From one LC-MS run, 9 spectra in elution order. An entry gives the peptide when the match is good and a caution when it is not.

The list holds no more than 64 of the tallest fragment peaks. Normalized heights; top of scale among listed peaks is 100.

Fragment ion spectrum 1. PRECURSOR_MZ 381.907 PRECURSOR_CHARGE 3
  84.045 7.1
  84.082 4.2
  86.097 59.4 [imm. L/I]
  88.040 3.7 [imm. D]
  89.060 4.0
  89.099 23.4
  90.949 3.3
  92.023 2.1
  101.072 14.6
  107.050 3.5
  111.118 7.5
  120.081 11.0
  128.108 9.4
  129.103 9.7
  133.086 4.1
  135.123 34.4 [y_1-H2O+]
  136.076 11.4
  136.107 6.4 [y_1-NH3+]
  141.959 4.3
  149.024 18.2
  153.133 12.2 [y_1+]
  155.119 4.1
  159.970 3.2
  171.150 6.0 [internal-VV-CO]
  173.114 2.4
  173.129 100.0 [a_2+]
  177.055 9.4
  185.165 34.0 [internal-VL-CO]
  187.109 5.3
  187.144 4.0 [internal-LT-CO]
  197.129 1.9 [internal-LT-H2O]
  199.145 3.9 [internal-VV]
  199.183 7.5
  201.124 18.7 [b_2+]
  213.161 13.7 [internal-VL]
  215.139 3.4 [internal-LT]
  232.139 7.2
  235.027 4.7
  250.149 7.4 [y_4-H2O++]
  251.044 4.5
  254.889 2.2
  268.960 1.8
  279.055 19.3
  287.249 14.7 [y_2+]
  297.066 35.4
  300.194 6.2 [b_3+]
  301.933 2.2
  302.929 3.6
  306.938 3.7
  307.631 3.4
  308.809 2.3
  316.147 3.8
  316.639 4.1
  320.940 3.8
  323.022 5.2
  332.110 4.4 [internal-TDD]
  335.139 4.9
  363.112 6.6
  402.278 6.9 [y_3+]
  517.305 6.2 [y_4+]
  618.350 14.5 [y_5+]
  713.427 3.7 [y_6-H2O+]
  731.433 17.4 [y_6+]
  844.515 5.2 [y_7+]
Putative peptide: TVVLLTDDK[+6.0201]K[+6.0201] - secure
Mods: a heavy SILAC label on K9 and a heavy SILAC label on K10
Calculated mass: 1142.6949 Da
Bond coverage: 8 of 9
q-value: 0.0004
Precursor neutral mass: 1142.699 Da

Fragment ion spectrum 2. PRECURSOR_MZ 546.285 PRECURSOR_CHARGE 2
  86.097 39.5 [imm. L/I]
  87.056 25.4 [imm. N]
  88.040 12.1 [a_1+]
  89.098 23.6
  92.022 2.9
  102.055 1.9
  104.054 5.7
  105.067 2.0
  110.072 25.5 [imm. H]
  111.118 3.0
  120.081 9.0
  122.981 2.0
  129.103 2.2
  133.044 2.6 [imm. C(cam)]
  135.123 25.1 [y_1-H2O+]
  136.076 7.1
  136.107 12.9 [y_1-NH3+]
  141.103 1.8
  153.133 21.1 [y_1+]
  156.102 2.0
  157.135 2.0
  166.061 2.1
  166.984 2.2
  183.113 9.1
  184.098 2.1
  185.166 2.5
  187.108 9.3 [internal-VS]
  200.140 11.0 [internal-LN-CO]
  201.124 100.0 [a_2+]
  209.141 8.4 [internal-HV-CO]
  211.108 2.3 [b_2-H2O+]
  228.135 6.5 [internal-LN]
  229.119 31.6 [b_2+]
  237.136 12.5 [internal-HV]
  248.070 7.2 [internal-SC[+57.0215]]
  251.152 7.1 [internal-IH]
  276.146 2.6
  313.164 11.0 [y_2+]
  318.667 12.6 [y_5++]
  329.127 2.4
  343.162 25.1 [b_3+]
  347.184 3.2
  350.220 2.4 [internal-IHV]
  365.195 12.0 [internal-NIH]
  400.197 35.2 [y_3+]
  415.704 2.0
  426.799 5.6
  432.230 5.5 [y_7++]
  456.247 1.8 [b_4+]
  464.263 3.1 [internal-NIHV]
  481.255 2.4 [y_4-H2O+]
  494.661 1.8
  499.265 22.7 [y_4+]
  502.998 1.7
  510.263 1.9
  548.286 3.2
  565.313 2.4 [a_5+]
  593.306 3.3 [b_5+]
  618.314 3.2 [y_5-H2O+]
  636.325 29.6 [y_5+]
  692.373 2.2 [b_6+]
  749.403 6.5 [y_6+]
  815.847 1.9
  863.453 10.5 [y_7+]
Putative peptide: DLNIHVSC[+57.0215]K[+6.0201] - secure
Mods: carbamidomethylation on C8 and a heavy SILAC label on K9
Calculated mass: 1090.5537 Da
Bond coverage: 7 of 8
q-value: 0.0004
Precursor neutral mass: 1090.555 Da

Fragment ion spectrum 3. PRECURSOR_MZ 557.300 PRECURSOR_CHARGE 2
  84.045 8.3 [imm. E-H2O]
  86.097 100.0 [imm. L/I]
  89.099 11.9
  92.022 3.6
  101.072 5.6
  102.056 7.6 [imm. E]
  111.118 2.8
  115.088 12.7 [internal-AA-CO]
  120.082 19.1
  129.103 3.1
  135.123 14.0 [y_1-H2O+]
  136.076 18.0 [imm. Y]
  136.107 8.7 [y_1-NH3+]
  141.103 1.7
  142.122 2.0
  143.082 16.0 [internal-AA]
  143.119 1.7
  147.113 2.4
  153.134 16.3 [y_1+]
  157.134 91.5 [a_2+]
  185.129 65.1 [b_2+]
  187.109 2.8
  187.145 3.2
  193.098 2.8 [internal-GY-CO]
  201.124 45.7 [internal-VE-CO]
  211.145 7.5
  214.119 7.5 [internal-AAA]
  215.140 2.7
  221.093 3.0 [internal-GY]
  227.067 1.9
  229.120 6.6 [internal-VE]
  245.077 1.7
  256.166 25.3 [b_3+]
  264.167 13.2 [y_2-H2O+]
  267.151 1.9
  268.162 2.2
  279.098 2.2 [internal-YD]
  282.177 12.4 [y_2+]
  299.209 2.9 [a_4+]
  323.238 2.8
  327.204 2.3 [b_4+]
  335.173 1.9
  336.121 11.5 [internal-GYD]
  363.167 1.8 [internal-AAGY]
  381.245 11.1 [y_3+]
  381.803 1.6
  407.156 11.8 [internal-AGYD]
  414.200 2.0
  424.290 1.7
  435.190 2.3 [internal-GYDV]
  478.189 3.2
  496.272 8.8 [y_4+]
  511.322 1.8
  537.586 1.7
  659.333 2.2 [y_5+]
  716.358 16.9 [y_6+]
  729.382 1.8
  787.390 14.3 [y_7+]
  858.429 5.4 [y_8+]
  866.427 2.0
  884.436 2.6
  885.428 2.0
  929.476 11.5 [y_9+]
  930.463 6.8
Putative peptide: ALAAAGYDVEK[+6.0201] - secure
Mods: a heavy SILAC label on K11
Calculated mass: 1112.5809 Da
Bond coverage: 9 of 10
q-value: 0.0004
Precursor neutral mass: 1112.585 Da

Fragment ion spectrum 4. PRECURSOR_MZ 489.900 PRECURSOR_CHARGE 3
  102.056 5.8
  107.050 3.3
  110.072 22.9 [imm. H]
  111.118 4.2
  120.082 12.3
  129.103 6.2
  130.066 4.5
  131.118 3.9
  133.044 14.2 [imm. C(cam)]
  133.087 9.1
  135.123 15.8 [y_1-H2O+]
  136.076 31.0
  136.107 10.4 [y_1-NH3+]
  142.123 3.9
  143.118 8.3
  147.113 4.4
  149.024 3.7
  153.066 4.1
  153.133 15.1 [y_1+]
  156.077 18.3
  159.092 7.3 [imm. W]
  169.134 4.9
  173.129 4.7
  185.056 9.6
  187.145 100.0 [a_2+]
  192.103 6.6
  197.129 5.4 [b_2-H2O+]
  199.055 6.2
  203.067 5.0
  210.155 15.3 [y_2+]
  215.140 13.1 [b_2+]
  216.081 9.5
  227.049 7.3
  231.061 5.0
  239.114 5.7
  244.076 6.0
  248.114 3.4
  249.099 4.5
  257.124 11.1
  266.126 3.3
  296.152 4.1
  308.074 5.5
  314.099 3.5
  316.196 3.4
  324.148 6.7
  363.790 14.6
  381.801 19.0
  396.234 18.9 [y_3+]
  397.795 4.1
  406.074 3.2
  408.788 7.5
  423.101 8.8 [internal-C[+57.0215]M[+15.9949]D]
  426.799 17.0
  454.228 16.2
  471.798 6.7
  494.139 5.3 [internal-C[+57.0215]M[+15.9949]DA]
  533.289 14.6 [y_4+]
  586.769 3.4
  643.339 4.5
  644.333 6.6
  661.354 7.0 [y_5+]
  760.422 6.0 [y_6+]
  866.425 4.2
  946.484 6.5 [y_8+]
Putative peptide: TLC[+57.0215]M[+15.9949]DAVQHWGK[+6.0201] - secure
Mods: carbamidomethylation on C3, oxidation on M4 and a heavy SILAC label on K12
Calculated mass: 1466.6742 Da
Bond coverage: 8 of 11
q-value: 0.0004
Precursor neutral mass: 1466.678 Da

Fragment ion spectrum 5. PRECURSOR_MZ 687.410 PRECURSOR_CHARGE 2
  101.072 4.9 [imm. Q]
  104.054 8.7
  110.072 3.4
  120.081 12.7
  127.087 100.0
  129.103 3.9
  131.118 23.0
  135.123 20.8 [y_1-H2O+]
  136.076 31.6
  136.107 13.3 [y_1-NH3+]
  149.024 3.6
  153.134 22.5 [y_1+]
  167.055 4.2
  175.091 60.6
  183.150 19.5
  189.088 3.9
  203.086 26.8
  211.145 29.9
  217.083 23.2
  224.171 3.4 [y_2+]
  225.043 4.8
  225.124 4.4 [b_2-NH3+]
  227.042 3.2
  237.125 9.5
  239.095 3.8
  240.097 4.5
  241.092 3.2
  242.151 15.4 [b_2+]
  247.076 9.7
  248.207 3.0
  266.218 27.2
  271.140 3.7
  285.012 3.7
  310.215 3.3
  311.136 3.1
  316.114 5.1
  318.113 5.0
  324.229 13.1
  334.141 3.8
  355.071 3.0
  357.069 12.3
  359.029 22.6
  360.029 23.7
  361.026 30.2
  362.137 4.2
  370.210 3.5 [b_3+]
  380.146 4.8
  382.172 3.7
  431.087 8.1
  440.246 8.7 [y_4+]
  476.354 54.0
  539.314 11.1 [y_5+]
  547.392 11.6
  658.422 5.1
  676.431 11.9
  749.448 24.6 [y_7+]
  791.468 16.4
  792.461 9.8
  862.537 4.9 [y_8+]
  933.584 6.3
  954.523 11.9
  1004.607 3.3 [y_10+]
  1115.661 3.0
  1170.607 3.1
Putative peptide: LQQAALPIVSEAK[+6.0201] - probable
Mods: a heavy SILAC label on K13
Calculated mass: 1372.8021 Da
Bond coverage: 8 of 12
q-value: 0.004
Precursor neutral mass: 1372.805 Da

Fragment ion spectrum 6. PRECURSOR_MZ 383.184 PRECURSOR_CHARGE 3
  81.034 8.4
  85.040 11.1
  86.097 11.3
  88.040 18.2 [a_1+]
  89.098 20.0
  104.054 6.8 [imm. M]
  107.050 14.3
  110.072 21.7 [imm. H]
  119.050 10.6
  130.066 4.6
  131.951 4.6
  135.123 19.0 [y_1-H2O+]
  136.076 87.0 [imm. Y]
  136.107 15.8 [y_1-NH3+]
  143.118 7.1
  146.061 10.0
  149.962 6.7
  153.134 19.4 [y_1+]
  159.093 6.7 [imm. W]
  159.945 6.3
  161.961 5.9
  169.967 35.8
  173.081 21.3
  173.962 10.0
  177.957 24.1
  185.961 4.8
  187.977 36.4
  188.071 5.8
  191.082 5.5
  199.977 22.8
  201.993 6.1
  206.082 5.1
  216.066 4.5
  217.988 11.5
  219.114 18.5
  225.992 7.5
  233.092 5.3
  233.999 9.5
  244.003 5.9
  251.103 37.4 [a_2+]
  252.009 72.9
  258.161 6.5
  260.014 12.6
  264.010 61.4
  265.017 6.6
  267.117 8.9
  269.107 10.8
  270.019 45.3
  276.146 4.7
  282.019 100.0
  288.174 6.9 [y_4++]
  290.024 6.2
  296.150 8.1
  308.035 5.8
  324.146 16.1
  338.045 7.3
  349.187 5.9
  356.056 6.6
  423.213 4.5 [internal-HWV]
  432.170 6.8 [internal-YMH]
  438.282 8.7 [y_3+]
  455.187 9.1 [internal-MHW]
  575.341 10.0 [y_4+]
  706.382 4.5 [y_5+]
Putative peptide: DYYMHWVK[+6.0201] - favoured
Precursor neutral mass: 1146.530 Da

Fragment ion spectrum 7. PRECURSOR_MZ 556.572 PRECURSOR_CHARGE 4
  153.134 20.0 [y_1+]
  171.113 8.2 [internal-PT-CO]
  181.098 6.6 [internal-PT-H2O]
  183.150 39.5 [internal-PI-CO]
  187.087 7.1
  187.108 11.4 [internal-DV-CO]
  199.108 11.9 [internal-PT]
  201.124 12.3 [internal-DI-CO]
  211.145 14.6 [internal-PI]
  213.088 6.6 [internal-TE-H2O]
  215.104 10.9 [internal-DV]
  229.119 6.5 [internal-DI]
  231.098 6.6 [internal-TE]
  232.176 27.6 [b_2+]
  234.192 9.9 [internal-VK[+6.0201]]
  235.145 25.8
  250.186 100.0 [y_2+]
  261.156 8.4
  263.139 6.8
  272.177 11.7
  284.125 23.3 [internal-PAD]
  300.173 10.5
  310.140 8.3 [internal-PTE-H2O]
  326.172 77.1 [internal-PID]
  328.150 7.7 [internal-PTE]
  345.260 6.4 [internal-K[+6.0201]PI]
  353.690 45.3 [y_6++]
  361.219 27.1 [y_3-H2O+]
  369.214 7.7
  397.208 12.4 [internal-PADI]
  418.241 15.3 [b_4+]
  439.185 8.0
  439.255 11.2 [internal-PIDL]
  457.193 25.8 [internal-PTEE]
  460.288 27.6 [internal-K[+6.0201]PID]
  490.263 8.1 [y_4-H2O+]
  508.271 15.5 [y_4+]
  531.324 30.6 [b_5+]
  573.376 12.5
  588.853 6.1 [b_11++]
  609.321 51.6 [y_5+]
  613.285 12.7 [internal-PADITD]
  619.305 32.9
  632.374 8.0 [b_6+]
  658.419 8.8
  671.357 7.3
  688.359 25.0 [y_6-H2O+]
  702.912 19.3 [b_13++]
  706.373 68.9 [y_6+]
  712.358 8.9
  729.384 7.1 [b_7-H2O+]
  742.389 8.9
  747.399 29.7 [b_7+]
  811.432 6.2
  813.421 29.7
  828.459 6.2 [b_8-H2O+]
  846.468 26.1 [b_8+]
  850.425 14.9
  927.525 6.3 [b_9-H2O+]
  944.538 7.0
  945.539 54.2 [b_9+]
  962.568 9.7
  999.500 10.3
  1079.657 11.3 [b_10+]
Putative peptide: K[+6.0201]PADITDVVK[+6.0201]PIDLPTEEPK[+6.0201] - secure
Mods: a heavy SILAC label on K1, a heavy SILAC label on K10 and a heavy SILAC label on K20
Calculated mass: 2222.2544 Da
Bond coverage: 15 of 19
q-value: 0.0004
Precursor neutral mass: 2222.259 Da

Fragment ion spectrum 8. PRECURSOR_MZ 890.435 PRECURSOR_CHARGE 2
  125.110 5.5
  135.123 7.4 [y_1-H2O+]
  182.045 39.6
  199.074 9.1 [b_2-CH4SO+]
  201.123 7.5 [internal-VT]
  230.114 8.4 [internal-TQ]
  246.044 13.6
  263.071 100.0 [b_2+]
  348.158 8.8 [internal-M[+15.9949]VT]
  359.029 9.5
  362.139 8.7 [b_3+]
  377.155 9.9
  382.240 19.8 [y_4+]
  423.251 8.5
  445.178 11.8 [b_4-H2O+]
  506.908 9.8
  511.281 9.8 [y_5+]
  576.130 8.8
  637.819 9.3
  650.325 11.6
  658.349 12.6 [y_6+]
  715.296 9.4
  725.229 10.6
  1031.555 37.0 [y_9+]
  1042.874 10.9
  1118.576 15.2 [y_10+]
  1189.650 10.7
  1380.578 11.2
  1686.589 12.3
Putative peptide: DM[+15.9949]VTQASPYLFEATGK[+6.0201] - probable
Mods: oxidation on M2 and a heavy SILAC label on K16
Calculated mass: 1778.8492 Da
Bond coverage: 7 of 15
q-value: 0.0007
Precursor neutral mass: 1778.855 Da

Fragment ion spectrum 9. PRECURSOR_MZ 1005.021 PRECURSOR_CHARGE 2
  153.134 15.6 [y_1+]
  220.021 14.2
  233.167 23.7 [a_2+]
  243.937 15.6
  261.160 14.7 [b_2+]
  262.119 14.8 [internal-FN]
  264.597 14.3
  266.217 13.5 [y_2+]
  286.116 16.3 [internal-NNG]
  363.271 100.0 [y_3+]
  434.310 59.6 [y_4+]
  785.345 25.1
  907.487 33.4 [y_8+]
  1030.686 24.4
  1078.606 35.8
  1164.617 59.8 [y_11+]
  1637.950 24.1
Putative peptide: IFNNGADLSGITEENAPLK[+6.0201] - probable
Mods: a heavy SILAC label on K19
Calculated mass: 2008.0209 Da
Bond coverage: 7 of 18
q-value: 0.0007
Precursor neutral mass: 2008.027 Da

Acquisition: The sample originates from Mus musculus. The study measures protein turnover and expression of intestinal epithelial cell proteins in mice by in vivo stable isotope labelling over time. Five intestinal segments are compared, and germ-free mice are compared with conventionally raised mice. Protease for the digest: trypsin. Fragmentation = HCD.